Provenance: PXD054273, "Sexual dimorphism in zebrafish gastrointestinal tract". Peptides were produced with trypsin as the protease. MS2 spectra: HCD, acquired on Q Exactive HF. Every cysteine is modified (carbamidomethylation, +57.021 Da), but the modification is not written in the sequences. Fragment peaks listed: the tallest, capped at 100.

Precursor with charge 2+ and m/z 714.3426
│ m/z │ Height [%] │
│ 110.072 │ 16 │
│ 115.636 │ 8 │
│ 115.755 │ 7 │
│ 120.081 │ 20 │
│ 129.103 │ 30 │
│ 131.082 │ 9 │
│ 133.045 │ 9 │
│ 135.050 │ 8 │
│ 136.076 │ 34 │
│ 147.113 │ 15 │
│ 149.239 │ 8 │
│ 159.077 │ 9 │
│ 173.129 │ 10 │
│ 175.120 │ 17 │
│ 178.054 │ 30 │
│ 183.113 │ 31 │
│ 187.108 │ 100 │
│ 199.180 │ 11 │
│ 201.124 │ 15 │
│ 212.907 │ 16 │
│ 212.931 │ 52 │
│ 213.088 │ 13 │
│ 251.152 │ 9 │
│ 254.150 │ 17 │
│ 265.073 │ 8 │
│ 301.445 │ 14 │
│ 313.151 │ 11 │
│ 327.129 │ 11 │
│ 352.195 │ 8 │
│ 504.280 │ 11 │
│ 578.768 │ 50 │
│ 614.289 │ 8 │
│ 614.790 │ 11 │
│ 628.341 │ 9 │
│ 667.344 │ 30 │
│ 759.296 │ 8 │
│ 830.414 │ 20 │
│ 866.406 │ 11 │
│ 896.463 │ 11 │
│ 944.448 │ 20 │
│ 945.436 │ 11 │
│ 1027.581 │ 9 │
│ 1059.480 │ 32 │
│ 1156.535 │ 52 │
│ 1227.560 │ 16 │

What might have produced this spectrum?
LSAPDNYYESLR [99%]

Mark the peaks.
175.120 y1
504.280 y4
667.344 y5
830.414 y6
944.448 y7
1059.480 y8
1156.535 y9
578.768 y9^2+
1227.560 y10
614.289 y10^2+
201.124 b2
183.113 b2-H2O
254.150 b3-H2O
173.129 a2
131.082 internal-SA-CO
159.077 internal-SA
213.088 internal-PD
327.129 internal-PDN
136.076 imm Y
614.790 y10^2+ isotope

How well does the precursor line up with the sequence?
The error is -1.5 ppm relative to the theoretical m/z of 714.3437.

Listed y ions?
y1, y4, y5, y6, y7, y8, y9 and y10.